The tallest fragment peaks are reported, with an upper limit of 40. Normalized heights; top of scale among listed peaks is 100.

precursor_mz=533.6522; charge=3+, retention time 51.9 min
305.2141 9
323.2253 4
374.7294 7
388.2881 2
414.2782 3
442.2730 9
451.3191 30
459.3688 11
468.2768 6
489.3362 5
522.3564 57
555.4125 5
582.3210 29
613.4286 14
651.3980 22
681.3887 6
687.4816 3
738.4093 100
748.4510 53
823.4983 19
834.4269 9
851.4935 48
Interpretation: [TMTpro]-YNVGLPEAK[TMTpro]
Posterior probability: 99%
Not ruled out: none in contention
Molecular formula: C61[13C]14H121N13[15N]4O20
Error: +1.4 ppm
Matched intensity: 85%
Protein match: Integrin alpha-2 (ITGA2, P17301)
Species: Homo sapiens
Measured neutral mass: 1597.935 Da
Termini: one end was not made by the enzyme
Matched peaks:
738.4093,b4
522.3564,y2
748.4510,y4
851.4935,b5
451.3191,y1
582.3210,b2
651.3980,y3
823.4983,a5
305.2141,whole tag
374.7294,y4^2
681.3887,b3
468.2768,b1

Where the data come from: Sampled organism(s): Homo sapiens. Sample details: run type: fraction series; extract: whole proteome (no phospho-enrichment); tmt channels: vehicle (DMSO) or ALK inhibitor (AL1), monoculture or coculture with fibroblasts, 4 replicates each; fraction: 17. Digestion of the proteins employed trypsin. These spectra were measured on Q Exactive.